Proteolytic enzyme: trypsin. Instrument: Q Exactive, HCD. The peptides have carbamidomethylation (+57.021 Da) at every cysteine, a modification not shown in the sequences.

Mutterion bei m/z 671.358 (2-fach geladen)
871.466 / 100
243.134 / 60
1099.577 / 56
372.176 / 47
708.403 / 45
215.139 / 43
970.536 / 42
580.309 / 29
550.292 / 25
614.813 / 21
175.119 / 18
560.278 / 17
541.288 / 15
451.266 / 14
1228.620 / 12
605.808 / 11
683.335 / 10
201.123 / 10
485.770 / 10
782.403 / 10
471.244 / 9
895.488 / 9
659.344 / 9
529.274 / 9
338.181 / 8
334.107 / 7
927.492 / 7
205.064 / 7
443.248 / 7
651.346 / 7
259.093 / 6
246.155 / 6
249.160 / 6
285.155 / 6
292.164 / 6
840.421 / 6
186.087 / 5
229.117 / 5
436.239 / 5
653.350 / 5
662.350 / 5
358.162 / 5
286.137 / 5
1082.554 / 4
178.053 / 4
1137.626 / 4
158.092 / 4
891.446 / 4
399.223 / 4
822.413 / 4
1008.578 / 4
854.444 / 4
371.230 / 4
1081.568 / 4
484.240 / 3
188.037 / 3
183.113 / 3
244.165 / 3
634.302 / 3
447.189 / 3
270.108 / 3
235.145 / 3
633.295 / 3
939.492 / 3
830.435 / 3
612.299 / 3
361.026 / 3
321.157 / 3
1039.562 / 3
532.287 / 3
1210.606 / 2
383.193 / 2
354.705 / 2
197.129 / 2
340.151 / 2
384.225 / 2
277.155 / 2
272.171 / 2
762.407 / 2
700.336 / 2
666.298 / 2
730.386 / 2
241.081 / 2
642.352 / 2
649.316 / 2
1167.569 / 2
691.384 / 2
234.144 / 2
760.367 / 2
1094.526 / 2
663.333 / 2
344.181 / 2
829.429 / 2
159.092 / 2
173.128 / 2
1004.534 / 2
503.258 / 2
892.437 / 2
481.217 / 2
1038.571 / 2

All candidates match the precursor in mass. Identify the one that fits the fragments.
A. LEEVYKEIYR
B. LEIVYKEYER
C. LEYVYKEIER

A, LEEVYKEIYR.

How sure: high
Identified fragments: y1-NH3 at 158.09, y1 at 175.12, int. EV-CO at 201.12, a2 at 215.14, int. EV at 229.12, int. EE-H2O at 241.08, b2 at 243.13, int. IY-CO at 249.16, int. EE at 259.09, int. IY at 277.16, int. YK at 292.16, y2-NH3 at 321.16, y2 at 338.18, int. EEV-H2O at 340.15, a3 at 344.18, y5^2 at 354.71, int. EEV at 358.16, int. KEI at 371.23, b3 at 372.18, y6^2 at 436.24, a4 at 443.25, y3 at 451.27, b4 at 471.24, y7^2 at 485.77, y8-H2O^2 at 541.29, y8^2 at 550.29, y4 at 580.31, y9-H2O^2 at 605.81, y9^2 at 614.81, b5 at 634.30, p-H2O^2 at 662.35, y5 at 708.40, b6 at 762.41, y6-NH3 at 854.44, y6 at 871.47, b7 at 891.45, y7 at 970.54, b8 at 1004.53, y8-H2O at 1081.57, y8-NH3 at 1082.55, y8 at 1099.58, y9-H2O at 1210.61, y9 at 1228.62